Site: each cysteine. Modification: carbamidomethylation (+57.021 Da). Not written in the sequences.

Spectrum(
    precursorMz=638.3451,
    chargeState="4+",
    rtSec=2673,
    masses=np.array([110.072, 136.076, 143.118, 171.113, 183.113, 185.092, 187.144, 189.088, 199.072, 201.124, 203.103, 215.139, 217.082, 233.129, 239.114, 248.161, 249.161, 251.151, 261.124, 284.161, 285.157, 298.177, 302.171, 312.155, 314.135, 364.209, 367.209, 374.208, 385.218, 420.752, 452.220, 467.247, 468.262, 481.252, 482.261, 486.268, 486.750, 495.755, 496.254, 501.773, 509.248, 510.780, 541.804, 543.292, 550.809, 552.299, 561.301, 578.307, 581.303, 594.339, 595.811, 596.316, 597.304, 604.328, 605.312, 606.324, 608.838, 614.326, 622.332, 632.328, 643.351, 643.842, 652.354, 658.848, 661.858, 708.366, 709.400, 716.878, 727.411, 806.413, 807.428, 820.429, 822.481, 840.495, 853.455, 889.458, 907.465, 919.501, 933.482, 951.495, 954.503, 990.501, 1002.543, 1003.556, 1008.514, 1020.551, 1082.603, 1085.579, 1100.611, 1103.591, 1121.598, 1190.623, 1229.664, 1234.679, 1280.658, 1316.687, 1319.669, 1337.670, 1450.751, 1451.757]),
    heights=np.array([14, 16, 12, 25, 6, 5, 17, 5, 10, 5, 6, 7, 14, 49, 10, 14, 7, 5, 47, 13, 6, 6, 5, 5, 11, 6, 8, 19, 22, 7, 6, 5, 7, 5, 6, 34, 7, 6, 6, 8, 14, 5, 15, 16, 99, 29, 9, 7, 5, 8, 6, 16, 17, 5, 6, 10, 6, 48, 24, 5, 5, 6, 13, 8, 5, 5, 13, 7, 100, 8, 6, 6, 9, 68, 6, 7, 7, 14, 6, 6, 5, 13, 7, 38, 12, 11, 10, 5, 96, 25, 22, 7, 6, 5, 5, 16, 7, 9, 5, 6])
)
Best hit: LGNSLHPTVTTISEPYIIQTHTK [very high]
Modifications: none | Monoisotopic mass: 2549.3490 Da | Mass error: +0.9 ppm | Bond coverage: 17 of 22 | Protein match: Leucine-rich repeat-containing protein 4 (LRRC4, Q9HBW1) | Protein's organism: Homo sapiens | Neutral mass: 2549.351 Da | Residues the ladder does not order: L1-G2, S4-H6, P7-T8, T22-K23
Matched peaks: y2 at 248.161; y3 at 385.218; y4 at 486.268; y5 at 614.326; y6 at 727.411; y6^2 at 364.209; y7 at 840.495; y7^2 at 420.752; y8 at 1003.556; y9 at 1100.611; y9^2 at 550.809; y10 at 1229.664; y11 at 1316.687; y11^2 at 658.848; y21^2 at 1190.623; b2 at 171.113; b3 at 285.157; b6 at 622.332; b8 at 820.429; b9 at 919.501; b10 at 1020.551; b10^2 at 510.780; b11 at 1121.598; b11^2 at 561.301; b12 at 1234.679; b14 at 1450.751; y3-H2O at 367.209; y4-H2O at 468.262; y5-H2O at 596.316; y5-NH3 at 597.304; y6-H2O at 709.400; y7-H2O at 822.481; y9-H2O at 1082.603; y9-H2O^2 at 541.804; y10-H2O^2 at 606.324; y14-H2O^2 at 807.428; b10-H2O at 1002.543; b10-H2O^2 at 501.773; b11-H2O at 1103.591; b11-H2O^2 at 552.299; b12-H2O^2 at 608.838; b13-H2O^2 at 652.354; b14-H2O^2 at 716.878; a2 at 143.118; a6 at 594.339; internal-SL-H2O at 183.113; internal-TT-H2O at 185.092; internal-TI-CO at 187.144; internal-SE-CO at 189.088; internal-SE-H2O at 199.072; internal-SL at 201.124; internal-TT at 203.103; internal-TI at 215.139; internal-SE at 217.082; internal-PY-CO at 233.129; internal-TH at 239.114; internal-LH at 251.151; internal-PY at 261.124; internal-TVT-H2O at 284.161; internal-PTV at 298.177; internal-TVT at 302.171; internal-SEP at 314.135; internal-PYI at 374.208; imm. H at 110.072; imm. Y at 136.076; b14 13C at 1451.757

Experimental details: Source organism: Homo sapiens. The technique used to fragment the peptides was HCD.